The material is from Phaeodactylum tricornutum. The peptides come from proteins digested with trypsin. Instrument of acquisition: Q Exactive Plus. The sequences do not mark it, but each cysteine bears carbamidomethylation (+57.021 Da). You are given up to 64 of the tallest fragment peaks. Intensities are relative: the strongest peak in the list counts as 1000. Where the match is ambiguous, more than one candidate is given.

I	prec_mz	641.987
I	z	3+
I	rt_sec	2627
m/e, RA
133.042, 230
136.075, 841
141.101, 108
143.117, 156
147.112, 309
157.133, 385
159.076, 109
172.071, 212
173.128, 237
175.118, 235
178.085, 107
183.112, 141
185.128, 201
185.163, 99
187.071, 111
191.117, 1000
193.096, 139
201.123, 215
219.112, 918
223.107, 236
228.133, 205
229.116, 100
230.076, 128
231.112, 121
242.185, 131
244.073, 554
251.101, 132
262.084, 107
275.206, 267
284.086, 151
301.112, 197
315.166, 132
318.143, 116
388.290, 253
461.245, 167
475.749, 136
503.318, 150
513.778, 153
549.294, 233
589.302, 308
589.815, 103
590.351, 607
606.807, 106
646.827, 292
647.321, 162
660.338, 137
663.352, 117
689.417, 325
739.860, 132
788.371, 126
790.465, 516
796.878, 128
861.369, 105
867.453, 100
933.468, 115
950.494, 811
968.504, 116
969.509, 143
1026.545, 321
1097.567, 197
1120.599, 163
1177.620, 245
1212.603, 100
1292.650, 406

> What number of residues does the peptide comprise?
18 residues.

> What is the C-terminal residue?
K, lysine.

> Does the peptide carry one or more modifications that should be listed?
Yes. Modification entry: deamidation on N7.

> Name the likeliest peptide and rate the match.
{"FAINGEN(deam)GGICTVSDLKK": "98%"}

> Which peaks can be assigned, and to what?
147.112: y1, 275.206: y2, 388.290: y3, 503.318: y4, 590.351: y5, 689.417: y6, 790.465: y7, 950.494: y8, 475.749: y8++, 1120.599: y10, 1177.620: y11, 1292.650: y12, 646.827: y12++, 739.860: y14++, 796.878: y15++, 219.112: b2, 861.369: b9, 933.468: y8-NH3, 788.371: y15-NH3++, 191.117: a2, 157.133: int(AI-CO), 159.076: int(GE-CO), 172.071: int(NG), 173.128: int(TV-CO), 183.112: int(TV-H2O), 185.128: int(AI), 187.071: int(GE), 201.123: int(TV), 228.133: int(IN), 229.116: int(DL), 230.076: int(N(deam)GG), 242.185: int(LK), 244.073: int(CT-H2O), 262.084: int(CT), 301.112: int(NGE), 133.042: immonium C(cam)

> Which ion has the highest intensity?
Assignment for m/z 191.117: a2, i.e. the first 2 residues (FA), charge 1+, minus CO.

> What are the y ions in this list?
y1, y2, y3, y4, y5, y6, y7, y8, y10, y11, y12, y14 and y15.

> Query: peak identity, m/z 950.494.
Ion: y8. m/z: 950.494. Corresponds to the last 8 residues (CTVSDLKK), charge 1+.